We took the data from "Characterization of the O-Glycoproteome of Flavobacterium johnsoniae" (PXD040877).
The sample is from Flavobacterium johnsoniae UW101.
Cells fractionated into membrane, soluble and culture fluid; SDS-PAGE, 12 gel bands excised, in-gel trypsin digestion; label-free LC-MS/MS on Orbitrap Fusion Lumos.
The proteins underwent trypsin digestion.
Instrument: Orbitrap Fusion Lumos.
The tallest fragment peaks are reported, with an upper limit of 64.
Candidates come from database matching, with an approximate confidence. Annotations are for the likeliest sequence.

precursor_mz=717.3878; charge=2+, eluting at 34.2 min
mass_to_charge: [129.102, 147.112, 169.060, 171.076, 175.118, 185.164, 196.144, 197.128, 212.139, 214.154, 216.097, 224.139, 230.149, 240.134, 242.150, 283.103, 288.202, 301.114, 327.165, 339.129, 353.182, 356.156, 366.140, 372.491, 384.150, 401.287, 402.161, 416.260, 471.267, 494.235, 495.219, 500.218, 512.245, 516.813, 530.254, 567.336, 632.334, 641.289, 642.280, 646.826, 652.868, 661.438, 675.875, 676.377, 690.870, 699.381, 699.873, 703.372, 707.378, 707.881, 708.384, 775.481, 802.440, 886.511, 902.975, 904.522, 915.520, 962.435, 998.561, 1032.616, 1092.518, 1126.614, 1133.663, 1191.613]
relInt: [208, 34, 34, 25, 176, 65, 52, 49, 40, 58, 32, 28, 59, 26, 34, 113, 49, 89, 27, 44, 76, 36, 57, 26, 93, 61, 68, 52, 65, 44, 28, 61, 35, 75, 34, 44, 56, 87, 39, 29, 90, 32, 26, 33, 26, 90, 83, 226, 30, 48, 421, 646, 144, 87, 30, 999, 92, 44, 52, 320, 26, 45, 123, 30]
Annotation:
y1 +R	175.118
y2 +L	288.202
y3 +L	401.287
y5 +FL	661.438
y7 +GG	775.481
y8 +E	904.522
y9 +K	1032.616
y9++	516.813
y10 +T	1133.663
y10++	567.336
y12++ +GN	652.868
b3 +EGN	301.114
b4 +T	402.161
b5 +K	530.254
y8-H2O	886.511
b2-H2O	169.060
b3-H2O	283.103
b4-H2O	384.150
b5-H2O	512.245
b6-H2O	641.289
precursor-H2O++	708.384
internal TK-H2O	212.139
internal NT	216.097
internal TK	230.149
Shortlist:
#1 EGNTKEGGFLLLR [almost certain]
Modifications: none
Precursor mass error: -4.4 ppm
Intensity explained: 63%
Organism: Flavobacterium johnsoniae
Order taken from the database: G2-N3, F9-L10
Apparently also in the isolation window: QIQM[Oxidation]LVATDVAAR [z=2] - b2 242.150, y4 416.260, y6 632.334, y7 703.372, y8 802.440, y9 915.520